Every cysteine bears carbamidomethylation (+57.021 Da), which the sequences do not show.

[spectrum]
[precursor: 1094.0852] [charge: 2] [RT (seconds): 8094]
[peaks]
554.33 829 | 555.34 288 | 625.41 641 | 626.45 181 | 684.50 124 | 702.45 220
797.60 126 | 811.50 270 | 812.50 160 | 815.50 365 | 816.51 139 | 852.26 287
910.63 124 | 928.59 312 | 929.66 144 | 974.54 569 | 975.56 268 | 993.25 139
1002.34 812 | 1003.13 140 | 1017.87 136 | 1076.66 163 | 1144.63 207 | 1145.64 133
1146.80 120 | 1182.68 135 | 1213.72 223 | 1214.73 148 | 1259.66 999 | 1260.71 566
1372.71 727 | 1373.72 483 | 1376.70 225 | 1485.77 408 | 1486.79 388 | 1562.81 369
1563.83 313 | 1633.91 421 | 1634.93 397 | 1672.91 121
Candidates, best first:
1. IAPYASVIIN(deam)GIYWAPNAPR | 85%
2. another sequence or form | 15%
Modifications: deamidation on N10
Mass error: +1.6 ppm
Explained intensity: 91%
Backbone bonds with an ion: 9 of 19
What each peak is:
y_11+ 1259.66
y_5+ 554.33
y_18++ 1002.34
y_12+ 1372.71
y_6+ 625.41
y_8+ 974.54
y_11+ isotope 1260.71
y_12+ isotope 1373.72
b_15+ 1633.91
y_13+ 1485.77
b_15+ isotope 1634.93
y_13+ isotope 1486.79
b_14+ 1562.81
b_8+ 815.50
b_14+ isotope 1563.83
b_9+ 928.59
y_5+ isotope 555.34
y_7+ 811.50
y_8+ isotope 975.56
b_13+ 1376.70
b_12+ 1213.72
b_7+ 702.45
y_10+ 1144.63
y_6+ isotope 626.45
y_7+ isotope 812.50
b_12+ isotope 1214.73
b_9+ isotope 929.66
b_8+ isotope 816.51
y_18-H2O++ 993.25
y_10+ isotope 1145.64
b_8-H2O+ 797.60
b_9-H2O+ 910.63
b_7-H2O+ 684.50

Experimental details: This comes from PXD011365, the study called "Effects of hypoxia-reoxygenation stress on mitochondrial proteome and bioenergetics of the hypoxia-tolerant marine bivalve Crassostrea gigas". The sample was obtained from Magallana gigas. The sample: material: gill mitochondria; extract: phosphoprotein-enriched mitochondrial proteins. The peptides result from digestion with trypsin. Fragmentation: CID. MS2 resolution: low (0.5 m/z tolerance).